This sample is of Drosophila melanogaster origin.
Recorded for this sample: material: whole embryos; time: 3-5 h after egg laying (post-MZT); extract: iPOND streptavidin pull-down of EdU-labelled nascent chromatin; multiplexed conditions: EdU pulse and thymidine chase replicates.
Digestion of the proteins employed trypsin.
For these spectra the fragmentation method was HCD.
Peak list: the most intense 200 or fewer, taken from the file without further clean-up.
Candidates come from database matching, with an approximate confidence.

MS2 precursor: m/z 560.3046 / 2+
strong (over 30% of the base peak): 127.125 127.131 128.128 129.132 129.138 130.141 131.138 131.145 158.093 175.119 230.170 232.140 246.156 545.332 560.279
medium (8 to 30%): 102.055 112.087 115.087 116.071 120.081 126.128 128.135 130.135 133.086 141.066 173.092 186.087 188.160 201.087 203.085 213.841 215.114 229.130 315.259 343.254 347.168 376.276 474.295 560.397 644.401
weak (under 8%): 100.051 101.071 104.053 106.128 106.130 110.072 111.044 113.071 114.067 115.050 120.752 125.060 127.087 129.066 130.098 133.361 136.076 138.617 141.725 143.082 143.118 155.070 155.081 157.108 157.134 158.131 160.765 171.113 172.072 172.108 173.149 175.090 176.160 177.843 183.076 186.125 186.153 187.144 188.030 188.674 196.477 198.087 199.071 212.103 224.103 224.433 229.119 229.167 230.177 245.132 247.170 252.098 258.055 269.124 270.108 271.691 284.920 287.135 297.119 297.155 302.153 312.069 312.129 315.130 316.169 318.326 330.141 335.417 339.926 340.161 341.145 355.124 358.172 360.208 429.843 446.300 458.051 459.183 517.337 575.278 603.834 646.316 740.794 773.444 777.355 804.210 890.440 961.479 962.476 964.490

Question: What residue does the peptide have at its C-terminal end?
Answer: Residue: arginine (R).

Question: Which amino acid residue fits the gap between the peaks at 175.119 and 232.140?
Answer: The spacing comes out at 57.021. That corresponds to glycine (G), residue mass 57.021.

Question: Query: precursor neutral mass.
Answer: The expression (m/z − 1.00728) × 2 evaluates to 1118.595 Da.

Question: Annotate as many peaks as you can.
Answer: 175.119 -> y1 | 232.140 -> y2 | 347.168 -> y3 | 575.278 -> y5 | 646.316 -> y6 | 777.355 -> y7 | 343.254 -> b1 | 474.295 -> b2 | 545.332 -> b3 | 644.401 -> b4 | 773.444 -> b5 | 157.108 -> y1-18 | 158.093 -> y1-17 | 215.114 -> y2-17 | 330.141 -> y3-17 | 459.183 -> y4-17 | 315.259 -> a1 | 446.300 -> a2 | 517.337 -> a3 | 143.118 -> int AV-28 | 171.113 -> int AV | 175.090 -> int MA-28 | 203.085 -> int MA | 229.119 -> int VE | 302.153 -> int MAV | 102.055 -> Imm-E | 104.053 -> Imm-M | 112.087 -> Imm-R-17 | 230.170 -> cleaved tag | 126.128 -> tag reporter | 127.125 -> tag reporter | 127.131 -> tag reporter | 128.128 -> tag reporter | 128.135 -> tag reporter | 129.132 -> tag reporter | 129.138 -> tag reporter | 130.135 -> tag reporter | 130.141 -> tag reporter | 131.138 -> tag reporter | 131.145 -> tag reporter

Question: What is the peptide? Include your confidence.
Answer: (+229.16)-LMAVEDGR
Reliability: 99%

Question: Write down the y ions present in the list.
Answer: y1, y2, y3, y5, y6 and y7.

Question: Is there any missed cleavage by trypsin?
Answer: None present.